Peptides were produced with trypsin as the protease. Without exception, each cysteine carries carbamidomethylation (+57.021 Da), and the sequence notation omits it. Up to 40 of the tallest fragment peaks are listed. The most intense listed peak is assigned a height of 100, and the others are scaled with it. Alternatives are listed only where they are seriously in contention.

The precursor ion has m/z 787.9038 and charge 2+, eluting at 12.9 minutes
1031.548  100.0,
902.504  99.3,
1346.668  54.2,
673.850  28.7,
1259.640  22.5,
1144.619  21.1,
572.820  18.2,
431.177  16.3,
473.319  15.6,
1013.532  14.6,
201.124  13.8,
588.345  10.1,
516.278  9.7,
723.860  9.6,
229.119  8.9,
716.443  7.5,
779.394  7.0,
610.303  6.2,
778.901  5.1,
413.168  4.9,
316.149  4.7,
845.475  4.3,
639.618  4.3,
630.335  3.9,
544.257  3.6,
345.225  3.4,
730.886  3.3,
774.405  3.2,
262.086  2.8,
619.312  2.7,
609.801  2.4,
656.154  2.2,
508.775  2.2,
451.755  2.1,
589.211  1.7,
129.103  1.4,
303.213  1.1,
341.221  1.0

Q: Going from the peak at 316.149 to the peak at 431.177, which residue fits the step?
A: Gap of 115.028 observed, consistent with residue mass 115.027 for aspartate (D).

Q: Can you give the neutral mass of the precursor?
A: That works out to 1573.793 Da: (m/z − 1.00728) × 2.

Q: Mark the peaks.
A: 303.213 y2; 473.319 y4; 588.345 y5; 716.443 y6; 845.475 y7; 902.504 y8; 451.755 y8 2+; 1031.548 y9; 516.278 y9 2+; 1144.619 y10; 572.820 y10 2+; 1259.640 y11; 630.335 y11 2+; 1346.668 y12; 673.850 y12 2+; 229.119 b2; 316.149 b3; 431.177 b4; 544.257 b5; 129.103 y1-H2O; 1013.532 y9-H2O; 413.168 b4-H2O; 201.124 a2; 778.901 precursor-H2O 2+; 779.394 precursor-NH3 2+

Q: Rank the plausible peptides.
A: {"DISDIEGEKDGIRK": "99%"}

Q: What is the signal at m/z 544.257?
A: Identity of m/z 544.257: b5 - the first 5 residues (DISDI), charge 1+.

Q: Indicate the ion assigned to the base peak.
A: Assignment for m/z 1031.548: y9, i.e. the last 9 residues (EGEKDGIRK), charge 1+.

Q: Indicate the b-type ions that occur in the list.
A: b2, b3, b4 and b5.

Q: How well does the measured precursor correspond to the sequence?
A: Since the calculated m/z is 787.9047, the error works out to -1.1 ppm.